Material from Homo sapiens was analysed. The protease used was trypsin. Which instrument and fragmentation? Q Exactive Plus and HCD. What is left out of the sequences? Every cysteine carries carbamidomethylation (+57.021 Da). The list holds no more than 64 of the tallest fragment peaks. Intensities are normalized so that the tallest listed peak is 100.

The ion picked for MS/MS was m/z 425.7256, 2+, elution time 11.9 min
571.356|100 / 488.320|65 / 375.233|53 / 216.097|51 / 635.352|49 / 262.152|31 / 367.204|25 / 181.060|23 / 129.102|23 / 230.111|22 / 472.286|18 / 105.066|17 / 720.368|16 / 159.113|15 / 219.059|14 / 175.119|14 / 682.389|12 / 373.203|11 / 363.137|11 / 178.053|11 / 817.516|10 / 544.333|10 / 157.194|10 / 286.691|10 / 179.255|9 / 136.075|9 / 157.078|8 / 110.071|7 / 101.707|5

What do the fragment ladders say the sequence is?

The precursor's neutral mass is 849.437 Da, given m/z 425.7256 and charge 2+.

Reading from the C-terminal end, the y series starts at water plus a proton (19.018):
y1 175.119: +156.101 = R
y2 262.152: +87.033 = S
y3 375.233: +113.081 = L/I
y4 488.320: +113.087 = L/I
y5 635.352: +147.032 = M(+15.99)
Step from the final y ion to the whole peptide (MH+): 215.09 = maybe N + T, or Q + S; order not shown

b ladder (N-terminus first), start = proton (1.007):
b2 216.097: +215.090 = maybe N + T, or Q + S; order not shown
b3 363.137: +147.040 = M(+15.99)

So far the sequence reads <215.090>M(+15.99)LLSR, with masses in place of the unread parts. L stands for leucine or isoleucine, which have the same mass.

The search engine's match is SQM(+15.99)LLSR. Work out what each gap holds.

- SQ: calculated 215.091, observed 215.090
Calculated mass 849.438 Da; observed 849.437 Da.

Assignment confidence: 99%
Peak identities: 175.119 (y(1)), 216.097 (b(2)), 262.152 (y(2)), 363.137 (b(3)), 373.203 (y(6)-18^2), 375.233 (y(3)), 488.320 (y(4)), 571.356 (y(5)-64), 635.352 (y(5))